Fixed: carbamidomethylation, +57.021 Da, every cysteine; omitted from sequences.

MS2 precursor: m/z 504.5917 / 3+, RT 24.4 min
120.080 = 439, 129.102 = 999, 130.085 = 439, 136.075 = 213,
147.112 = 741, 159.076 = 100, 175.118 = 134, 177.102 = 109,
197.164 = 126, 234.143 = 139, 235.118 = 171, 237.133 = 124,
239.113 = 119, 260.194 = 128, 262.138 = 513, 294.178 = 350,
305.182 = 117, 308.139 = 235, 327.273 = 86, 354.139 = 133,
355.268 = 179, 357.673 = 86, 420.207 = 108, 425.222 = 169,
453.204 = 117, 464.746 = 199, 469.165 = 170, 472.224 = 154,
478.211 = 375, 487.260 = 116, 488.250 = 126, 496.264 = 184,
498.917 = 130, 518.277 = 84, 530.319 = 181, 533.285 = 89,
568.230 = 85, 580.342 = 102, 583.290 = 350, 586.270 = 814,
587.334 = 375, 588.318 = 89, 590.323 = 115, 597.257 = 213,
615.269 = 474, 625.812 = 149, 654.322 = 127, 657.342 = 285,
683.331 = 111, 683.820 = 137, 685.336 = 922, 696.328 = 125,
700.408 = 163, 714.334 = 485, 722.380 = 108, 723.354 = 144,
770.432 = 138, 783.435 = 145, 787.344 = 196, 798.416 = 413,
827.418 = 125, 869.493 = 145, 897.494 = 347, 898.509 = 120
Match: RWENVIVHTDDK (confidence 99%)
Modifications: none
Molecular formula: C66H102N20O21
Error: +0.3 ppm
Intensity explained: 60%
Bond coverage: 8 of 11
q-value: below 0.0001
Observed mass: 1510.753 Da
Stretches of unproven order: R1-E3, T9-D10
Assigned peaks:
- 147.112: y1
- 262.138: y2
- 478.211: y4
- 615.269: y5
- 308.139: y5^2
- 714.334: y6
- 357.673: y6^2
- 827.418: y7
- 472.224: b3
- 586.270: b4
- 685.336: b5
- 798.416: b6
- 897.494: b7
- 625.812: b10^2
- 683.331: b11^2
- 129.102: y1-H2O
- 130.085: y1-NH3
- 597.257: y5-H2O
- 696.328: y6-H2O
- 657.342: a5
- 869.493: a7
- 498.917: prec-NH3^3
- 237.133: internal VH
- 239.113: internal HT
- 354.139: internal HTD
- 453.204: internal VHTD
- 469.165: internal HTDD

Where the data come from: Taxonomy: Caenorhabditis elegans. Sample details: material: embryos; treatment: heat stress (26 °C); extract: GFP-Trap immunoprecipitation. enzyme=trypsin. Tandem mass spectra were obtained on Orbitrap Exploris 480 by means of HCD fragmentation.